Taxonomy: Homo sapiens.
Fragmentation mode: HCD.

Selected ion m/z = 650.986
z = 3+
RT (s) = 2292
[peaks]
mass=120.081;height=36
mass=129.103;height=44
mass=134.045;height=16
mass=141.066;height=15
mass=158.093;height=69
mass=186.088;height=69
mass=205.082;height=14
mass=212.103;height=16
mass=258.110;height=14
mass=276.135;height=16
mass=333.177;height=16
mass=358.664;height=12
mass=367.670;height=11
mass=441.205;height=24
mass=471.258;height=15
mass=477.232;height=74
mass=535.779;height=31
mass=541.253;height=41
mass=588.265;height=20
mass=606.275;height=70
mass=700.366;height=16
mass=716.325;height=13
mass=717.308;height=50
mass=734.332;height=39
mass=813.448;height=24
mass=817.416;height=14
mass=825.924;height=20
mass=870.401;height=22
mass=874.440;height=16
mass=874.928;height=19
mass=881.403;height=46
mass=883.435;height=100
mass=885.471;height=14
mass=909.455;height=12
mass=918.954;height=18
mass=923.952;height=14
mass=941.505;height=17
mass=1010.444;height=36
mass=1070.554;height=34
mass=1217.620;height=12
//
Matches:
1. NADGKLTLQEFQEGSKAD	99%
Cleavages seen: 13 of 17
Assigned peaks: 883.435 y16^2+, 477.232 y5, 606.275 y6, 186.088 b2, 158.093 a2, 717.308 y7-NH3, 881.403 y8, 734.332 y7, 1010.444 y9, 120.081 Imm-F, 1070.554 b10, 535.779 b10^2+, 813.448 b8, 441.205 y8^2+, 588.265 y6-H2O, 825.924 y15^2+, 874.928 y16-NH3^2+, 918.954 y17^2+, 941.505 b9, 333.177 y3, 134.045 y1, 700.366 b7, 874.440 y16-H2O^2+, 276.135 int FQ, 471.258 b9^2+, 205.082 y2, 258.110 int QE, 817.416 y15-NH3^2+, 716.325 y7-H2O, 1217.620 b11, 358.664 y7-H2O^2+, 909.455 b17^2+, 367.670 y7^2+